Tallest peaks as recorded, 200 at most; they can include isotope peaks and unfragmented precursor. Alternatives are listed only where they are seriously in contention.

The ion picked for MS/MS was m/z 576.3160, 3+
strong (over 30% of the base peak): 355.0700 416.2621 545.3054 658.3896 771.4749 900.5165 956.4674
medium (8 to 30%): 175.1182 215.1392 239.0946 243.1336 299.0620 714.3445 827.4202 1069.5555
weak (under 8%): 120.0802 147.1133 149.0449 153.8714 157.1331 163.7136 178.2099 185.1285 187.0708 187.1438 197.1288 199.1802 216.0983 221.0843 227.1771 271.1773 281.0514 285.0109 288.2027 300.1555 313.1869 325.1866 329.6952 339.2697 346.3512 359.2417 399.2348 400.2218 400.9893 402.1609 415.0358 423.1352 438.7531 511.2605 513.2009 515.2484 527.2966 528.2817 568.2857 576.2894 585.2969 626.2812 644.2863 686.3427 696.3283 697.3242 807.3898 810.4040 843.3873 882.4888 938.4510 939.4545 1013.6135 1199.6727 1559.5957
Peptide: LAQSQGEIEIIEGALR
Match confidence: very high
Mods: none; Formula: C74H127N21O26; Calculated monoisotopic mass: 1725.9261 Da; Share of listed intensity explained: 80%; Bond coverage: 14 of 15; Protein: Valine--tRNA ligase (LOC113491923, A0A7E5V9I1); Neutral mass: 1725.926 Da; Order taken from the database: L1-A2
Assignments:
  157.1331 a2
  175.1182 y1
  185.1285 b2
  187.0708 GE internal
  199.1802 II-CO internal
  215.1392 EI-CO internal
  216.0983 QS internal
  227.1771 II internal
  243.1336 EI internal
  271.1773 y2-NH3
  288.2027 y2
  300.1555 GEI internal
  313.1869 b3
  329.6952 y6²⁺
  359.2417 y3
  399.2348 y4-NH3
  400.2218 b4
  402.1609 SQGE internal
  416.2621 y4
  511.2605 b5-NH3
  527.2966 y5-H2O
  528.2817 b5
  545.3054 y5
  585.2969 b6
  658.3896 y6
  696.3283 b7-H2O
  697.3242 b7-NH3
  714.3445 b7
  771.4749 y7
  810.4040 b8-NH3
  827.4202 b8
  900.5165 y8
  938.4510 b9-H2O
  939.4545 b9-NH3
  956.4674 b9
  1013.6135 y9
  1069.5555 b10
  1199.6727 y11

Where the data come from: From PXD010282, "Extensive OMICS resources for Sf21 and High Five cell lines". Organisms in this study: Spodoptera frugiperda and Trichoplusia ni. Sample details: strain: High Five; material: cells; extract: tryptic peptides, high pH reversed-phase prefractionated; method: MaxQuant Andromeda peak list, HCD FTMS. The enzyme used for digestion was trypsin. Processing: isotope clusters collapsed and converted to charge 1; other peaks left as measured.